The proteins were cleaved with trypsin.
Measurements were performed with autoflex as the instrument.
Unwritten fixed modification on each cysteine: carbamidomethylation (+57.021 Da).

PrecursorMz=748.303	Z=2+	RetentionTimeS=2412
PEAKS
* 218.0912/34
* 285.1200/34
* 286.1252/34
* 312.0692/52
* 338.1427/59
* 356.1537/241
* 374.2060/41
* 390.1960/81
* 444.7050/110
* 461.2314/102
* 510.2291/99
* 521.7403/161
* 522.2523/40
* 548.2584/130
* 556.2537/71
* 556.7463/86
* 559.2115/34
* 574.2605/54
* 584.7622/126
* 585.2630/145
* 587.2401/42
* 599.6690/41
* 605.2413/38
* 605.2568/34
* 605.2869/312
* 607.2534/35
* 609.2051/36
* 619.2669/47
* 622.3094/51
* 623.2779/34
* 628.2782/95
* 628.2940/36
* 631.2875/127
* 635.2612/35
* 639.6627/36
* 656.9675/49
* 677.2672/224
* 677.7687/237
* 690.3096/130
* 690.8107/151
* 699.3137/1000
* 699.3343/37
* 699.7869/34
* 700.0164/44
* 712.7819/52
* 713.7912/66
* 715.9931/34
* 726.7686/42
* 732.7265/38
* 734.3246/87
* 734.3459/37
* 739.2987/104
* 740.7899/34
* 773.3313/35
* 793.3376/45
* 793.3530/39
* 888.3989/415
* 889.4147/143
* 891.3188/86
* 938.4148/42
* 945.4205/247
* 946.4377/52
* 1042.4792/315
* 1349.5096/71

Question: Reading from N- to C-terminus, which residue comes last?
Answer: K, that is, lysine.

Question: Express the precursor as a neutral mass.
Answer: Using (m/z − 1.00728) × 2, the mass is 1494.591 Da.

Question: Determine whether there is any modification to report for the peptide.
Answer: Yes, the following: phosphorylation on S5.

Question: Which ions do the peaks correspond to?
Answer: {"b5-H3PO4": 356.15, "y4": 390.20, "y10++": 444.71, "y5": 461.23, "b7-H3PO4": 510.23, "y12++": 521.74, "y6": 548.26, "y13-H3PO4++": 556.25, "y14-H3PO4++": 584.76, "y14-H3PO4++ 13C": 585.26, "y13++": 605.24, "y7": 605.29, "y15-H3PO4++": 628.28, "y15++": 677.27, "y15++ 13C": 677.77, "precursor-H3PO4++": 699.31, "y16++": 712.78, "y8": 734.32, "precursor-H2O++": 739.30, "y9-H2O": 773.33, "b10-H3PO4": 793.35, "y10": 888.40, "b10": 891.32, "y11": 945.42, "y12": 1042.48, "b16": 1349.51}

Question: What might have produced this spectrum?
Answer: AASGS[Phospho]PGPGEGSAGGEK
Confidence: 0.99

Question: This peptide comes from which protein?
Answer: Transcription intermediary factor 1-beta (TRIM28, Q13263), residues 15 to 31.

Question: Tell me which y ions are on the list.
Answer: y4, y5, y6, y7, y8, y10, y11, y12, y13, y15 and y16.

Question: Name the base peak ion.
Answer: The peak at m/z 699.3137 is assigned to precursor-H3PO4++, which represents the whole peptide after loss of phosphoric acid.